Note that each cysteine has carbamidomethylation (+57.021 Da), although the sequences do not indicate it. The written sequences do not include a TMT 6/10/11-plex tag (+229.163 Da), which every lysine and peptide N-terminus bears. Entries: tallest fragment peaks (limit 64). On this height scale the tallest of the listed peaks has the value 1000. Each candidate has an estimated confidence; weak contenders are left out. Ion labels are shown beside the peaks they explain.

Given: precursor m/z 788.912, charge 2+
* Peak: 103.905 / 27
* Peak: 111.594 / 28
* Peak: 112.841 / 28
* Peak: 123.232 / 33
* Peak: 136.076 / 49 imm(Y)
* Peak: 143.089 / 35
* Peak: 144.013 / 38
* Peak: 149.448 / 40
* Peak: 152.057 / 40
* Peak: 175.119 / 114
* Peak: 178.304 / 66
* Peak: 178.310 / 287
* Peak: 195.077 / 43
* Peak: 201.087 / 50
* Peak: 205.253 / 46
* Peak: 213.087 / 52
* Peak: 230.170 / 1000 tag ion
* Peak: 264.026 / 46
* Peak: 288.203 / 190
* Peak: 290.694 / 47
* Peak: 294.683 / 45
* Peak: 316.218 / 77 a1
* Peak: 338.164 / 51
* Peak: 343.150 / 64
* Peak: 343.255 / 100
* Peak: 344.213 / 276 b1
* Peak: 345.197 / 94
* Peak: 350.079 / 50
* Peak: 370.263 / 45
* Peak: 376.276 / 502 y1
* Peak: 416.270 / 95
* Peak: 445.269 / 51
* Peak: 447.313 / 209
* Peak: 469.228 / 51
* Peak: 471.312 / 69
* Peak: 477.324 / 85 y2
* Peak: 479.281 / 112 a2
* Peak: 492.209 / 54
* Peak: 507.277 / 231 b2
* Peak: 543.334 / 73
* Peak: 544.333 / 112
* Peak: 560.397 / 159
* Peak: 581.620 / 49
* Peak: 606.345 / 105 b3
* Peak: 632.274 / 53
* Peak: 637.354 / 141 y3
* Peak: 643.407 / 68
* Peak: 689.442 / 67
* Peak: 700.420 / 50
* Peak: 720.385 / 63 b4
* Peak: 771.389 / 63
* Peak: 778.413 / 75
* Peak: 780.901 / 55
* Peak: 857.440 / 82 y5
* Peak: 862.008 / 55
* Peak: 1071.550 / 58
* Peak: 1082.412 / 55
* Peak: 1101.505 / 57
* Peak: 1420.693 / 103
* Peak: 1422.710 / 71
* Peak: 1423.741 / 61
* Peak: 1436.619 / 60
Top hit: NYVNGYCTK, probability 0.99
Modified residues: only the fixed ones
Elemental formula: C64[13C]8H111N15[15N]2O20S
Calculated monoisotopic mass: 1575.8121 Da
Share of listed intensity explained: 44%
Bond coverage: 7 of 8
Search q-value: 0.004
Organism: Mus musculus
Measured neutral mass: 1575.809 Da

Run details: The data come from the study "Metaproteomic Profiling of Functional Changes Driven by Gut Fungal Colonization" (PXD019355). The analysed material came from Mus musculus. Recorded for this sample: material: jejunal tissue. Digestion enzyme: trypsin. Fragmentation was carried out by HCD, with Orbitrap Fusion Lumos as the instrument.